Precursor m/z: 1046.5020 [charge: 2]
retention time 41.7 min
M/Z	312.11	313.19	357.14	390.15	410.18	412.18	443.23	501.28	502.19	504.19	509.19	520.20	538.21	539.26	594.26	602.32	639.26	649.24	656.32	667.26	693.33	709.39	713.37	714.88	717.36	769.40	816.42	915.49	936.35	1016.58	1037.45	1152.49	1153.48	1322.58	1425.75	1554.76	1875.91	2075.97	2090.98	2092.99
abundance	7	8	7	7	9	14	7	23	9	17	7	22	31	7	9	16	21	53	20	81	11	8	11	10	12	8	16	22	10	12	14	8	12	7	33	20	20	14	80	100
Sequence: ESSAYEPGDAAVVVDTPWAK
Posterior probability: 90%
Monoisotopic mass: 2090.9797 Da | Precursor error: +4.7 ppm | Matched intensity: 47% | Protein: Carbon-nitrogen hydrolase family protein (CCNA_00871, A0A0H3C805) | Position in protein: 140-159 | Taxon: Caulobacter vibrioides | Neutral mass: 2090.989 Da | Residues whose order the peaks leave open: E1-S2, S3-Y5, P7-D9, A10-V12, P17-K20
Ion assignments: 501.28 is y4+, 602.32 is y5+, 717.36 is y6+, 816.42 is y7+, 915.49 is y8+, 713.37 is y14++, 1554.76 is y15+, 1875.91 is y18+, 538.21 is b5+, 667.26 is b6+, 936.35 is b9+, 357.14 is b4-H2O+, 520.20 is b5-H2O+, 649.24 is b6-H2O+, 639.26 is a6+, 412.18 is internal-PGDAA
Looks chimeric with: AQIEDVIGLDASDAVEC[Carbamidomethyl]SAK/2 at m/z 1046.00, with 313.19 is b3+, 594.26 is y5+, 656.32 is b6+, 1037.45 is y10+, 1152.49 is y11+, 1322.58 is y13+

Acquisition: Organism: Caulobacter vibrioides NA1000. The sample: strain: NA1000; medium: PYE. The digesting enzyme was trypsin. Analysis was carried out on timsTOF Pro.